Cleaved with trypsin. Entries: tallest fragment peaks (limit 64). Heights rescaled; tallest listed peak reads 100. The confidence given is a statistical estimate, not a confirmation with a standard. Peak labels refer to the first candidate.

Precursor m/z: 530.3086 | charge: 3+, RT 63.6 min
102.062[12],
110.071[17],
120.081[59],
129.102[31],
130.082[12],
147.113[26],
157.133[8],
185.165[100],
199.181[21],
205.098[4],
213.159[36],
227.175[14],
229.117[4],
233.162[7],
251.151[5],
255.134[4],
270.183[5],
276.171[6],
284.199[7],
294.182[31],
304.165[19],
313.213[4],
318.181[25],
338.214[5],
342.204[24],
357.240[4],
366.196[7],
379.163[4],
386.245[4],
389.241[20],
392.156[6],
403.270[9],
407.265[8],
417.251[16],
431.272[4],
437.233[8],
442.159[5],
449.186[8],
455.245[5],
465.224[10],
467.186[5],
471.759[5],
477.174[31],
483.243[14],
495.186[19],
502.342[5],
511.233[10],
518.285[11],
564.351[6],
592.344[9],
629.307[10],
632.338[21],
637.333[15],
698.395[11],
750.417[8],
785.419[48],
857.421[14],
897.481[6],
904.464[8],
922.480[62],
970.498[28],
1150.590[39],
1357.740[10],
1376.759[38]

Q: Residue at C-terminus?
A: K (lysine).

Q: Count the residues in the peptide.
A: The peptide has 14 residues.

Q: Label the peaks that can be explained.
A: y1 at 147.113 | y2 at 294.182 | y3 at 407.265 | y6 at 698.395 | y7 at 785.419 | y8 at 922.480 | y9++ at 518.285 | y10 at 1150.590 | y11++ at 632.338 | y12 at 1376.759 | b2 at 213.159 | y1-H2O at 129.102 | y2-H2O at 276.171 | y8-H2O at 904.464 | a2 at 185.165 | internal LL-CO at 199.181 | internal GF at 205.098 | internal LL at 227.175 | internal LD at 229.117 | internal LH at 251.151 | internal GFI at 318.181 | internal LLD at 342.204 | internal SSGF at 379.163 | immonium H at 110.071 | immonium F at 120.081

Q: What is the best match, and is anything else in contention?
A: LVLLDLHSSGFIFK (confidence 0.99)

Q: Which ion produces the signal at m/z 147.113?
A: The identity of the m/z 147.113 peak is y1: the last residue (K), charge 1+.

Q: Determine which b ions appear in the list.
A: b2.